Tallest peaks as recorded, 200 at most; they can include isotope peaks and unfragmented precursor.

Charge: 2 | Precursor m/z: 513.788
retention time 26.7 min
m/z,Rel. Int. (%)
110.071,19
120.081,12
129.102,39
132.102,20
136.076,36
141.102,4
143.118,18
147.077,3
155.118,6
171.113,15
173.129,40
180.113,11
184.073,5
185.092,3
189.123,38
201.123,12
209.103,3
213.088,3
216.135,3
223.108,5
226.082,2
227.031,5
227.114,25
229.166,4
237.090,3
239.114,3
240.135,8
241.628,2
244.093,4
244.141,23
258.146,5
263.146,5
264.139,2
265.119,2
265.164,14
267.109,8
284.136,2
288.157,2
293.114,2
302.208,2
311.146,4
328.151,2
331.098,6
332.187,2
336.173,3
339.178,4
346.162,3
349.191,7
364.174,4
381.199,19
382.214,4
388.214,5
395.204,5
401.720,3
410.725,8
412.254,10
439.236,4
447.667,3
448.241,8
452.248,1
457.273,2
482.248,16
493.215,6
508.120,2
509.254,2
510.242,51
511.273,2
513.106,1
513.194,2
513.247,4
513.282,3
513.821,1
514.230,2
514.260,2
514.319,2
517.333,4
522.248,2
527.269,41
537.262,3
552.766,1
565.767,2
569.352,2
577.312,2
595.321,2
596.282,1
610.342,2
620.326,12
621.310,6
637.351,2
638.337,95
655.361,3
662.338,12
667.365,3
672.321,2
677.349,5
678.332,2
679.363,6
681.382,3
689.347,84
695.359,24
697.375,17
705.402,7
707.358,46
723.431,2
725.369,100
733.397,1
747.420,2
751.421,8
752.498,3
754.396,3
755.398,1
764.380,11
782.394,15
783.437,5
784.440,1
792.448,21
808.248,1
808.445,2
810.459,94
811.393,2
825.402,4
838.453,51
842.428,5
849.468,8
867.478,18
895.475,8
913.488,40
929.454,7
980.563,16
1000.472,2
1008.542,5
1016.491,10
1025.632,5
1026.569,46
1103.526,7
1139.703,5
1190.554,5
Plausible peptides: {"SRHEKSLGL": "99%"}
Modifications: none | Monoisotopic mass: 1025.5618 Da | Explained intensity: 51% | Backbone bonds with an ion: 7 of 8 | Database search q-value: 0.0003 | Precursor neutral mass: 1025.561 Da | Order not shown by the fragments: S1-R2
Fragment matches:
- b6, 725.369
- b5, 638.337
- a7, 810.459
- b7, 838.453
- b4, 510.242
- b6-H2O, 707.358
- parent, 1026.569
- y2, 189.123
- b2-NH3, 227.114
- b2, 244.141
- y1, 132.102
- immonium H, 110.071
- b3, 381.199
- a8, 867.478
- a6, 697.375
- a4, 482.248
- y2-H2O, 171.113
- b5-H2O, 620.326
- b7-H2O²⁺, 410.725
- b8²⁺, 448.241
- int. SLG-H2O, 240.135
- b8, 895.475
- b4-NH3, 493.215
- b5-NH3, 621.310
- int. SLG, 258.146
- y7, 783.437
- int. HEK, 395.204
- y5, 517.333
- b3-NH3, 364.174
- b8-H2O²⁺, 439.236
- y3, 302.208
- a5, 610.342
- y7 M+1, 784.440

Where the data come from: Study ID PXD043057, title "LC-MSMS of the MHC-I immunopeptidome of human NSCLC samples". The specimen is from Homo sapiens. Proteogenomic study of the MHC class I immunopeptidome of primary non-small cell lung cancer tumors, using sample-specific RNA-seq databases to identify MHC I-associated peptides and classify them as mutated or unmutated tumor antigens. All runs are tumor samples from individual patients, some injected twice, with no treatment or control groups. Sample conditions: material: lung tumor tissue; clinical group: non-small cell lung carcinoma; extract: MHC class I immunoprecipitation (W6/32), eluted peptides. Enzyme field: none; sample not digested. Spectra were acquired on orbitrap.